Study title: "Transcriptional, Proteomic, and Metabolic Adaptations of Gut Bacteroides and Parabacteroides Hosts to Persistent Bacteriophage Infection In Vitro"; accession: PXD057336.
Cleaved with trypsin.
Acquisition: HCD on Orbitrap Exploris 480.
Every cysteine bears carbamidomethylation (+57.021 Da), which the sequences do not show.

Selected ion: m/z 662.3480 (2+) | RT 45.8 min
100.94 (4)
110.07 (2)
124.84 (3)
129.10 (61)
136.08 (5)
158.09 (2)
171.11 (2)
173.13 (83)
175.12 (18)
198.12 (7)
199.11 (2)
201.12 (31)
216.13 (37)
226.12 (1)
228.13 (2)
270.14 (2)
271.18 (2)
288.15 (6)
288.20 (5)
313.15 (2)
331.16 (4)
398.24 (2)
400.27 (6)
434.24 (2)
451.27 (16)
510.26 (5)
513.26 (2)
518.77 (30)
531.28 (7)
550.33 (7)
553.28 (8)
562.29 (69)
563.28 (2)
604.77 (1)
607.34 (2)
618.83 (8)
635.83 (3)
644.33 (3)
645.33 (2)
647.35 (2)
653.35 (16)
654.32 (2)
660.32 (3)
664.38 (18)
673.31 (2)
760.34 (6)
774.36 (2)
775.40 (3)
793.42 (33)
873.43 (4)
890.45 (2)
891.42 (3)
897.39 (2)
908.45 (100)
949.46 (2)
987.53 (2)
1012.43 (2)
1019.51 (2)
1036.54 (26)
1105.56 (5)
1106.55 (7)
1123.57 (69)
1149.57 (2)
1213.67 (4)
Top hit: SLSKDENVYLR
Probability correct: 0.99
Calculated monoisotopic mass: 1322.6830 Da
Error: -1.2 ppm
Matched intensity: 84%
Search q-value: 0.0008
Organism: Bacteroides intestinalis
Ions assigned: 136.08 -> imm. Y | 158.09 -> y1-NH3 | 173.13 -> a2 | 175.12 -> y1 | 198.12 -> int(SK-H2O) | 201.12 -> b2 | 216.13 -> int(SK) | 270.14 -> b3-H2O | 271.18 -> y2-NH3 | 288.15 -> b3 | 288.20 -> y2 | 313.15 -> int(SKD-H2O) | 331.16 -> int(SKD) | 398.24 -> b4-H2O | 434.24 -> y3-NH3 | 451.27 -> y3 | 510.26 -> y8-NH3^2+ | 513.26 -> b5-H2O | 518.77 -> y8^2+ | 531.28 -> b5 | 550.33 -> y4 | 553.28 -> y9-H2O^2+ | 562.29 -> y9^2+ | 618.83 -> y10^2+ | 647.35 -> y5-NH3 | 653.35 -> prec-H2O^2+ | 660.32 -> b6 | 664.38 -> y5 | 774.36 -> b7 | 793.42 -> y6 | 873.43 -> b8 | 891.42 -> y7-NH3 | 908.45 -> y7 | 1019.51 -> y8-NH3 | 1036.54 -> y8 | 1105.56 -> y9-H2O | 1106.55 -> y9-NH3 | 1123.57 -> y9 | 1149.57 -> b10